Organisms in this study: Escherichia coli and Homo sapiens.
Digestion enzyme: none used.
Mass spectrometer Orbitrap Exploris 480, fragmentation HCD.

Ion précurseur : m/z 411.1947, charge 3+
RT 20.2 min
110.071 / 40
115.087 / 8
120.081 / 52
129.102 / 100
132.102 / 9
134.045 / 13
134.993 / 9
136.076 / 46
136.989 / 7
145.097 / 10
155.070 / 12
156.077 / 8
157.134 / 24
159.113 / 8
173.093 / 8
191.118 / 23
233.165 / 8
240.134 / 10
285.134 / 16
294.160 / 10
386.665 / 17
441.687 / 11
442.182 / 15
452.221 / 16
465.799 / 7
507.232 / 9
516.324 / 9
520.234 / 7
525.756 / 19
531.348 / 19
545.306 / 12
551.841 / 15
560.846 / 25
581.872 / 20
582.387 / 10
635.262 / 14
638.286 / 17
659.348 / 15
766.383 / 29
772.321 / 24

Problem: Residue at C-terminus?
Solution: The residue is aspartate (D).

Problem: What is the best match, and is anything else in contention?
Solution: AFIQHDETRD
Assignment confidence: 0.99

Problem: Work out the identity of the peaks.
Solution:
110.071 → imm(H)
120.081 → imm(F)
134.045 → y1
191.118 → a2
386.665 → y6²⁺
441.687 → y7-H2O²⁺
442.182 → y7-NH3²⁺
507.232 → y8²⁺
520.234 → y4
635.262 → y5
772.321 → y6

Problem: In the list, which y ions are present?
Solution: y1, y4, y5, y6 and y8.

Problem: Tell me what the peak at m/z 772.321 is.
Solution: At m/z 772.321: y6, corresponding to the last 6 residues (HDETRD), charge 1+.